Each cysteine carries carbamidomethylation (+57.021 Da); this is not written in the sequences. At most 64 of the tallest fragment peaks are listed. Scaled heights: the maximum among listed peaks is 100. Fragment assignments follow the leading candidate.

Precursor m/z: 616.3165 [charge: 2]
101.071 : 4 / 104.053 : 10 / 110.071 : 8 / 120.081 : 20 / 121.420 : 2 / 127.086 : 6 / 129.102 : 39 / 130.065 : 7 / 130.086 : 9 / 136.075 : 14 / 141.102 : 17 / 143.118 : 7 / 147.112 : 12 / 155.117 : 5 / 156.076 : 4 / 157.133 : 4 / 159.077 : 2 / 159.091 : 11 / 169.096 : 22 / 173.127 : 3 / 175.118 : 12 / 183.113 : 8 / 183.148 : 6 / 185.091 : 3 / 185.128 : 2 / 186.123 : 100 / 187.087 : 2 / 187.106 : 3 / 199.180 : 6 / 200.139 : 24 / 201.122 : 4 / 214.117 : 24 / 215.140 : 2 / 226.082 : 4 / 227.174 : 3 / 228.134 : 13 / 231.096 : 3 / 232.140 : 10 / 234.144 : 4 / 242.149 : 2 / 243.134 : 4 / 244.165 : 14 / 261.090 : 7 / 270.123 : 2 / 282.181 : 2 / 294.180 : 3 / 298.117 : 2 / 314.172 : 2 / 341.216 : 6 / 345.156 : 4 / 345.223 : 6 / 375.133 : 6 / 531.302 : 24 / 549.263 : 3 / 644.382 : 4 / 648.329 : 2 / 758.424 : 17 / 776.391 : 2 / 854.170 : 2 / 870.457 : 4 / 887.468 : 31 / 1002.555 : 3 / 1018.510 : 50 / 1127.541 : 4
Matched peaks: 104.053 is immonium M; 159.091 is immonium W; 175.118 is y1; 186.123 is a2; 200.139 is int. NI-CO; 214.117 is b2; 228.134 is int. NI; 232.140 is y2; 261.090 is int. ME; 345.156 is b3; 345.223 is y3; 375.133 is int. MEN; 531.302 is y4; 644.382 is y5; 758.424 is y6; 887.468 is y7; 1018.510 is y8
Proposed peptide: NVMENIWLGR [0.99]
Share of listed intensity explained: 55%
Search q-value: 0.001
Measured neutral mass: 1230.618 Da

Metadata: The digest was prepared with trypsin. Spectra from Q Exactive. Where isotope peaks gave a fragment's charge, it was converted to its singly charged m/z.